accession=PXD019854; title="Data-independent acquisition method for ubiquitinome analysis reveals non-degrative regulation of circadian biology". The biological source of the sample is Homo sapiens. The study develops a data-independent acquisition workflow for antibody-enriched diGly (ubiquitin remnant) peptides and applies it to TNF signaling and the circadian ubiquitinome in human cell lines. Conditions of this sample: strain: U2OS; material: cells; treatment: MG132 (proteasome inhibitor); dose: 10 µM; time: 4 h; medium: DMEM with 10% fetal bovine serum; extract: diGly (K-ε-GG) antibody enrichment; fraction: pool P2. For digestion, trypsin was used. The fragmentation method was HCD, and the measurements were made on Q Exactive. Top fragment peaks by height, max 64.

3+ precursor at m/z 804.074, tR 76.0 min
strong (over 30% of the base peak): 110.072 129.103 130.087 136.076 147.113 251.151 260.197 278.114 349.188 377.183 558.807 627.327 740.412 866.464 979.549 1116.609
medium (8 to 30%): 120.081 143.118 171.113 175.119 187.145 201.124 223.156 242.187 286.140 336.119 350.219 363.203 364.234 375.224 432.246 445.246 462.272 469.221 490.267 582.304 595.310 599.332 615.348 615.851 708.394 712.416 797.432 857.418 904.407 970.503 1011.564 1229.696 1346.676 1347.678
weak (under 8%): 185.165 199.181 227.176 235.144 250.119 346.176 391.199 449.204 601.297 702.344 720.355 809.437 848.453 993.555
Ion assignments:
- y1, 147.11
- y5, 601.30
- y8, 904.41
- b2, 171.11
- b3, 286.14
- y1-H2O, 129.10
- y1-NH3, 130.09
- a2, 143.12
- imm(H), 110.07
- imm(F), 120.08
- imm(Y), 136.08
Best match: VADLLQHINLM(+15.99)K(+114.04)TSDSYGFK [90%]
Formula: C106H168N28O34S
Matched intensity: 25%
Backbone bonds with an ion: 5 of 19
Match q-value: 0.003
Observed mass: 2409.200 Da
Residues whose order the peaks leave open: V1-A2, L4-K12, T13-D15, S16-F19
Another precursor seems to contribute: GGYVLHIGTIYGDLK, 2+, precursor 803.44. Ions: y2 260.20, b3 278.11, y3 375.22, b4 377.18, y4 432.25, b5 490.27, y5 595.31, b6 627.33, y6 708.39, b7 740.41, b8 797.43, y7 809.44, y8 866.46, y9 979.55, b10 1011.56, y10 1116.61, y11 1229.70, b13 1346.68